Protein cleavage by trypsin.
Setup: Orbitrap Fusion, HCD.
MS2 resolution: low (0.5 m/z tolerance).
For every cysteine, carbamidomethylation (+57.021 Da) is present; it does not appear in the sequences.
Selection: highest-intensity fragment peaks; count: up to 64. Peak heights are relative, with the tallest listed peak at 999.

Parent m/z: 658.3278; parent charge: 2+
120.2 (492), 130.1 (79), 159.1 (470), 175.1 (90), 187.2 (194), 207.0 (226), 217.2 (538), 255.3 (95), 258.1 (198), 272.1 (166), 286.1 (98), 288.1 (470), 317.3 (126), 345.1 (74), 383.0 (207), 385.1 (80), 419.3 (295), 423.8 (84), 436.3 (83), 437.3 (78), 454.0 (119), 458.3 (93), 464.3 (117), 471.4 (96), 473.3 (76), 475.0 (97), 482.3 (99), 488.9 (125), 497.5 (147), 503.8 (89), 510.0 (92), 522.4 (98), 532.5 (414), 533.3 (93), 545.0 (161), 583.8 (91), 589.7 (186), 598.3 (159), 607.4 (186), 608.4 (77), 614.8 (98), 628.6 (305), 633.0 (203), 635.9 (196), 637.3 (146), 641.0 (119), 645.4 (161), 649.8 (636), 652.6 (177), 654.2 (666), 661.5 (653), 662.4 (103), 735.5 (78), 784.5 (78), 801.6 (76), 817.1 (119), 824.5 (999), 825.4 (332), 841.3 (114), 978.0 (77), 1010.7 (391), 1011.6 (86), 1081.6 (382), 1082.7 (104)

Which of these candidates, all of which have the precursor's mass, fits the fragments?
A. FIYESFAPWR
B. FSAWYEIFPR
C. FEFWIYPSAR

The answer is B. Count of matched b and y ions: 3 for A, 9 for B and 2 for C.

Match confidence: high
Ion assignments:
y(1)	175.1
y(2)	272.1
y(3)	419.3
y(4)	532.5
y(5)	661.5
y(6)	824.5
y(7)	1010.7
y(8)	1081.6
b(6)	784.5
y(2)-NH3	255.3
b(2)-H2O	217.2
b(3)-H2O	288.1
b(5)-H2O	637.3
a(2)	207.0
a(4)	464.3
parent-H2O++	649.8
Imm-W	159.1
y(4) isotope	533.3
y(5) isotope	662.4
y(6) isotope	825.4
y(7) isotope	1011.6
y(8) isotope	1082.7